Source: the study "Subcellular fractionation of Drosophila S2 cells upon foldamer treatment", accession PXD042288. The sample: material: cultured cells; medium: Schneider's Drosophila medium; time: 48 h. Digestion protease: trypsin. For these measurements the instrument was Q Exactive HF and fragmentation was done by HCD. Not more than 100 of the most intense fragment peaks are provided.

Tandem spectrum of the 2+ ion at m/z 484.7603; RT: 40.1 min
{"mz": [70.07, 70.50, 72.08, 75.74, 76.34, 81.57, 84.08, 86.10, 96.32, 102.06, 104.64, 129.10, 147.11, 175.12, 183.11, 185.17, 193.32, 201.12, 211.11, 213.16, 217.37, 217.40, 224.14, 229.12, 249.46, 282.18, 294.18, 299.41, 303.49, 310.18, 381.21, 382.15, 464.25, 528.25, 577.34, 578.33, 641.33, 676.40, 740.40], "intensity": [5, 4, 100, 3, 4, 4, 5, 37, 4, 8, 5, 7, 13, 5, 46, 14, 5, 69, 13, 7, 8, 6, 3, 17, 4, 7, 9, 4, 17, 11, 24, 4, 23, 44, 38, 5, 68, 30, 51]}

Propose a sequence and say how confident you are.
EVVLM(+15.99)SFK
Reliability: confident, 99%

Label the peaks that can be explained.
72.08 → Imm-V
201.12 → a2
641.33 → y5
740.40 → y6
528.25 → y4
577.34 → y5-CH4SO
86.10 → Imm-L/I
676.40 → y6-CH4SO
381.21 → y3
464.25 → y4-CH4SO
229.12 → b2
185.17 → int. VL-CO
147.11 → y1
211.11 → b2-H2O
310.18 → b3-H2O
294.18 → y2
102.06 → a1
129.10 → y1-H2O
213.16 → int. VL
84.08 → Imm-K-NH3

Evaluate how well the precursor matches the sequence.
Referenced to the computed m/z of 484.7597, the error is +1.2 ppm.